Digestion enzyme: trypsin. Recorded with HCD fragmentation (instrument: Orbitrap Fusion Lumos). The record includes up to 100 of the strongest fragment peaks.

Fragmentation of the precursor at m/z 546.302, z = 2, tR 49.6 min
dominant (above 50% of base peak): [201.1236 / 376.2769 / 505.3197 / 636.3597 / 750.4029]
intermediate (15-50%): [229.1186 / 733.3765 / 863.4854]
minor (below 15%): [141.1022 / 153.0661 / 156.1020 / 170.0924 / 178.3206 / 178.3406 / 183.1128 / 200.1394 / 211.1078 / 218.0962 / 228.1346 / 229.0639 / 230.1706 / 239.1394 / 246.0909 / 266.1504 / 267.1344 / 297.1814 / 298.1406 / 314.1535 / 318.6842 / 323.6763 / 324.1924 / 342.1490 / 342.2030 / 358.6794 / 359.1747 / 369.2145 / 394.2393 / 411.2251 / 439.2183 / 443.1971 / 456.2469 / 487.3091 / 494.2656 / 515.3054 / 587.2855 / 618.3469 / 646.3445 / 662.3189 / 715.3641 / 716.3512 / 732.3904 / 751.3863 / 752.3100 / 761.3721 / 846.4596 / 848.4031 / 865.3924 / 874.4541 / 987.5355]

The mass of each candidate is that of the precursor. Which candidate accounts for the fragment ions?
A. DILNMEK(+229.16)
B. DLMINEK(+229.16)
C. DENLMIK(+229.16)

The answer is A, DILNMEK(+229.16). Tally of matched b and y ions: 9 for A, 5 for B and 1 for C.

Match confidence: 0.98
Peaks accounted for:
mz,ion
200.1394,int(LN-CO)
201.1236,a_2
211.1078,b_2-H2O
218.0962,int(NM-CO)
228.1346,int(LN)
229.1186,b_2
230.1706,tag ion
246.0909,int(NM)
324.1924,b_3-H2O
342.2030,b_3
359.1747,int(LNM)
376.2769,y_1
439.2183,b_4-NH3
456.2469,b_4
487.3091,y_2-H2O
505.3197,y_2
587.2855,b_5
618.3469,y_3-H2O
636.3597,y_3
732.3904,y_4-H2O
733.3765,y_4-NH3
750.4029,y_4
846.4596,y_5-NH3
863.4854,y_5